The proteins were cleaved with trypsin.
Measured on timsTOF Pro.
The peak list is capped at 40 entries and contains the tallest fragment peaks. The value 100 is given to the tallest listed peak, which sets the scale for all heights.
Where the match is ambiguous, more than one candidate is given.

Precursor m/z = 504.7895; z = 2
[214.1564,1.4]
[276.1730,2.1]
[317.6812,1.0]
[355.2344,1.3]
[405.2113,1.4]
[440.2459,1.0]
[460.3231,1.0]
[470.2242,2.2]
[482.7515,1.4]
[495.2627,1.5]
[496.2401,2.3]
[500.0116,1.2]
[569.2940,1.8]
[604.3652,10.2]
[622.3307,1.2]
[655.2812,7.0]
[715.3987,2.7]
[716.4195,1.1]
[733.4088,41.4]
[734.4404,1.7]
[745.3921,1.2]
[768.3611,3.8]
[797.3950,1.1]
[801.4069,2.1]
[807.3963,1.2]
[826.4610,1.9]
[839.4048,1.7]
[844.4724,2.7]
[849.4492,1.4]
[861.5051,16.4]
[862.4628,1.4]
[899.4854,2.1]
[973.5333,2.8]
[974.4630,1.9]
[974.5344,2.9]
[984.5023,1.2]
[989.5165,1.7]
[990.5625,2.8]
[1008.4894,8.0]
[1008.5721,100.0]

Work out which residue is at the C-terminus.
Lysine, K.

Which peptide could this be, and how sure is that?
FKEGSLTVK, 0.98

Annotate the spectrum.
[(276.1730, "b2"), (405.2113, "b3"), (604.3652, "y6"), (715.3987, "y7-H2O"), (733.4088, "y7"), (745.3921, "b7-H2O"), (861.5051, "y8"), (862.4628, "b8"), (1008.5721, "prec")]

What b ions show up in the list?
b2, b3 and b8.